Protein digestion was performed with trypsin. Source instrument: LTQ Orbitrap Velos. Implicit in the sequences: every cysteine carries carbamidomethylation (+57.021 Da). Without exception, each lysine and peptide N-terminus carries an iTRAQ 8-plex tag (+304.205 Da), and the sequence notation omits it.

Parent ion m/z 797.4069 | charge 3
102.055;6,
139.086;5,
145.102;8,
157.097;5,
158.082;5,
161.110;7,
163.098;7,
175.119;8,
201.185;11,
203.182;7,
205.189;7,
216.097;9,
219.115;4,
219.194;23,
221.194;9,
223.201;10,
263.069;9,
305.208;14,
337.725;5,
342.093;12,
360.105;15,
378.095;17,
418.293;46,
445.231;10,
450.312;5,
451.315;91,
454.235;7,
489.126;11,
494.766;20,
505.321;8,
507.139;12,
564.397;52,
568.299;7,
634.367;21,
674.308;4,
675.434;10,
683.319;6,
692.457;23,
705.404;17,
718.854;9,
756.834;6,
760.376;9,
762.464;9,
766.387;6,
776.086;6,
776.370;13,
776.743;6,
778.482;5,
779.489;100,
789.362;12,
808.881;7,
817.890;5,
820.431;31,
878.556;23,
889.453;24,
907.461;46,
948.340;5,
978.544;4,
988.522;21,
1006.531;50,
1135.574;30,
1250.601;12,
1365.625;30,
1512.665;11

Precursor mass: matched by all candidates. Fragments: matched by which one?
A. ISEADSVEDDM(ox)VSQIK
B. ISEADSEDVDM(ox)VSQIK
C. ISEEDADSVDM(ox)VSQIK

ISEADSVEDDM(ox)VSQIK, labeled A.

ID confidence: secure
What each peak is:
451.315 → y1
564.397 → y2
692.457 → y3
779.489 → y4
878.556 → y5
418.293 → b1
505.321 → b2
634.367 → b3
705.404 → b4
820.431 → b5
907.461 → b6
1006.531 → b7
1135.574 → b8
1250.601 → b9
1365.625 → b10
1512.665 → b11
675.434 → y3-NH3
762.464 → y4-NH3
889.453 → b6-H2O
988.522 → b7-H2O
216.097 → int. SQ
263.069 → int. DM(ox)
378.095 → int. DDM(ox)
507.139 → int. EDDM(ox)
102.055 → immonium E